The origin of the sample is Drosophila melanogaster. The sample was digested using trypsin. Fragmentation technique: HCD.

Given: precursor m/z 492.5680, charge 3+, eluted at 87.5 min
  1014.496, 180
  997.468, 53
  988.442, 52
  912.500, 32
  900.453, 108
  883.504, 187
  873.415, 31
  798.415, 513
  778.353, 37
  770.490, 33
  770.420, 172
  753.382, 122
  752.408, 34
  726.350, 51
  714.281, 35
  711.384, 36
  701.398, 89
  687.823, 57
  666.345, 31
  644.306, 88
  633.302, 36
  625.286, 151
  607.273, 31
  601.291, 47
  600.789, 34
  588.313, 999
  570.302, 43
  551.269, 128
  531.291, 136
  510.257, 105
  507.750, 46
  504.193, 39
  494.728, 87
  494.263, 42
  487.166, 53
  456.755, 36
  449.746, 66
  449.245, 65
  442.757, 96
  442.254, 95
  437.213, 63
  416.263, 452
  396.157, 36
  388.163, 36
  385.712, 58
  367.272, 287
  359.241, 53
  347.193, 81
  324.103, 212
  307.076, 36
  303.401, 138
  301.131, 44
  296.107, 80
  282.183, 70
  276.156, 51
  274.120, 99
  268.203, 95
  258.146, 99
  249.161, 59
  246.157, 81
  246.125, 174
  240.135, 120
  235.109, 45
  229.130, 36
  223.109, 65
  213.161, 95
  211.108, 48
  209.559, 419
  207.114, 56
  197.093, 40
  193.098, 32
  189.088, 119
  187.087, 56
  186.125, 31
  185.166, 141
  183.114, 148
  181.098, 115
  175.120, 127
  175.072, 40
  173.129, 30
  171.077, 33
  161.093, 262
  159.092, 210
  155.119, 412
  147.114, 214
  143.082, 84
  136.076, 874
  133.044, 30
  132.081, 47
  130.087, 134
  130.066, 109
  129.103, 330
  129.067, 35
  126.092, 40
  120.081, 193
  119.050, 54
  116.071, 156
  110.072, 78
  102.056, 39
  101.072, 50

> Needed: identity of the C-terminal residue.
K, that is, lysine.

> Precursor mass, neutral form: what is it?
It comes to 1474.682 Da, via (m/z − 1.00728) × 3.

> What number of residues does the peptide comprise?
It has 12 residues.

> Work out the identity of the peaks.
147.114 [y1 +K], 276.156 [y2 +E], 347.193 [y3 +A], 510.257 [y4 +Y], 625.286 [y5 +D], 753.382 [y6 +K], 900.453 [y7 +F], 1014.496 [y8 +N], 507.750 [y8(2+)], 600.789 [y9(2+) +W], 644.306 [y10(2+) +S], 687.823 [y11(2+) +S], 189.088 [b2 +TS], 129.103 [y1-H2O], 130.087 [y1-NH3], 258.146 [y2-H2O], 607.273 [y5-H2O], 997.468 [y8-NH3], 171.077 [b2-H2O], 161.093 [a2], 388.163 [internal SWN], 102.056 [imm(E)], 120.081 [imm(F)], 136.076 [imm(Y)], 159.092 [imm(W)], 601.291 [y9(2+)+i]

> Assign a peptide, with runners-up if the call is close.
TSSWNFKDYAEK, high

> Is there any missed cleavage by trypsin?
The missed-cleavage count is 1, with no cut after K7.

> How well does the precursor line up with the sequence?
The m/z should be 492.5649 in theory, so the error is +6.3 ppm.

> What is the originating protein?
Lysosomal Pro-X carboxypeptidase (38C.55, Q9VIM0), residues 369 to 380.

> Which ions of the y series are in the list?
y1, y2, y3, y4, y5, y6, y7, y8, y9, y10 and y11.